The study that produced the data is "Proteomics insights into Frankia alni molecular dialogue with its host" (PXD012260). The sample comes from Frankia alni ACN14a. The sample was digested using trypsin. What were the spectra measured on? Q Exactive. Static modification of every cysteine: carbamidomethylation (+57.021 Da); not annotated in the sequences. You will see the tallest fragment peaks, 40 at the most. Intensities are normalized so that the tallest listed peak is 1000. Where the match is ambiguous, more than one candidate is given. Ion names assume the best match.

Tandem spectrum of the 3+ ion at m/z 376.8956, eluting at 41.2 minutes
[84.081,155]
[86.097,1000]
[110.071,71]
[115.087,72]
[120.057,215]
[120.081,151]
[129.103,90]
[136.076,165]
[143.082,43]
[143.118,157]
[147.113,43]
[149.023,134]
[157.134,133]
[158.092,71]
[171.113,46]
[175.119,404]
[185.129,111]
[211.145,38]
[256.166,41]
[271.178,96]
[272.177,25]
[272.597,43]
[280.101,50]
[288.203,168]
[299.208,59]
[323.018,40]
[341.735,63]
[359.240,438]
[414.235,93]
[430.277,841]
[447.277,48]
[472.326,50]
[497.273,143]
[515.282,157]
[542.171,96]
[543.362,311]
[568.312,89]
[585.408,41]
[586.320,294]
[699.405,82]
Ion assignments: 175.12 y(1), 288.20 y(2), 359.24 y(3), 430.28 y(4), 543.36 y(5), 299.21 b(3), 414.24 b(4), 515.28 b(5), 586.32 b(6), 699.41 b(7), 158.09 y(1)-NH3, 271.18 y(2)-NH3, 497.27 b(5)-H2O, 568.31 b(6)-H2O, 115.09 internal AA-CO, 143.08 internal AA, 143.12 internal GL-CO, 157.13 internal AL-CO, 171.11 internal GL, 185.13 internal AL, 256.17 internal ALA, 84.08 K-NH3 immonium, 86.10 L/I immonium
Assignment: KGLDTALAALR (prob. 99%)
PTMs: none | Formula: C49H89N15O15 | Calculated mass: 1127.6663 Da | Mass error: -1.1 ppm | Intensity explained: 79% | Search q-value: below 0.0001 | Source protein: Glycosyl transferase (FRAAL1252, Q0RRA7) | Precursor neutral mass: 1127.665 Da | Order not shown by the fragments: K1-L3